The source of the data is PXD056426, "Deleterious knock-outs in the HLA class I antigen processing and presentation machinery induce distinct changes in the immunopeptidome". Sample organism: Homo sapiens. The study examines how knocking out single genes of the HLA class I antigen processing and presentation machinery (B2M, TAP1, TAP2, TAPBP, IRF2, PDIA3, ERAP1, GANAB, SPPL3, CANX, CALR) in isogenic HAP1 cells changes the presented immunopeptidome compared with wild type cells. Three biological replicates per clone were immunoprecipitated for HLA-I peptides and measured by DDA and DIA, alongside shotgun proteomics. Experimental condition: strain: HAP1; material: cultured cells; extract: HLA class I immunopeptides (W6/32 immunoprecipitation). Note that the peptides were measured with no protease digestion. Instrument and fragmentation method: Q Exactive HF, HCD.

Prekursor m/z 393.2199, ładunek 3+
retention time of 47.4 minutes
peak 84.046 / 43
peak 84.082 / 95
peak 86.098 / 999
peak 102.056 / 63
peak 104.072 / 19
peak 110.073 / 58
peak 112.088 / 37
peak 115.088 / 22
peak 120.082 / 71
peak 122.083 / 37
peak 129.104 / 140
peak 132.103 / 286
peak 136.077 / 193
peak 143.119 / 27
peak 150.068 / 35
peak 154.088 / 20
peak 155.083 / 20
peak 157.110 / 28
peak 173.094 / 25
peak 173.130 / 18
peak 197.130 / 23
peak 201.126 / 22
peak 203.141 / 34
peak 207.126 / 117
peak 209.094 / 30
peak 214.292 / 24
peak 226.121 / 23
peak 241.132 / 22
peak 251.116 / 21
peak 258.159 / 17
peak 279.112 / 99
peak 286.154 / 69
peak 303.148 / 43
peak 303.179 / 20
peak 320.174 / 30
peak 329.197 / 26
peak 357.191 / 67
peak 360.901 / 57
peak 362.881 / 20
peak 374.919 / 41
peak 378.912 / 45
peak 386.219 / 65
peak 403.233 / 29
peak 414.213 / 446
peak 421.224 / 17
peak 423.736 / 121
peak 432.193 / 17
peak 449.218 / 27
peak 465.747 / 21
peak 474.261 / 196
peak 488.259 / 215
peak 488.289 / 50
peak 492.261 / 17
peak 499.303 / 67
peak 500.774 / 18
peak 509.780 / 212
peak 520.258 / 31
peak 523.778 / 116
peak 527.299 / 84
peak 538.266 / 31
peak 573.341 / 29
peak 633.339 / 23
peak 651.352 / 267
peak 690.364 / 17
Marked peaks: y(1) (132.103) | y(2) (203.141) | y(4) (488.289) | y(5) (651.352) | b(2) (286.154) | b(3) (357.191) | b(4) (414.213) | b(5) (527.299) | b(6) (690.364) | b(7)(2+) (423.736) | b(8)(2+) (488.259) | b(9)(2+) (523.778) | y(5)-18 (633.339) | a(2) (258.159) | a(3) (329.197) | a(4) (386.219) | a(5) (499.303) | internal YR (320.174) | internal YRE (449.218) | internal YREA (520.258) | immonium E-18 (84.046) | immonium L/I (86.098) | immonium E (102.056) | immonium R-17 (112.088) | immonium Y (136.077)
Candidate peptides:
1) REAGLYREAL | 0.99
Chemical formula: C51H84N16O16
Mass error: +10.8 ppm
Share of listed intensity explained: 65%
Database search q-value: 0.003
Organism: Homo sapiens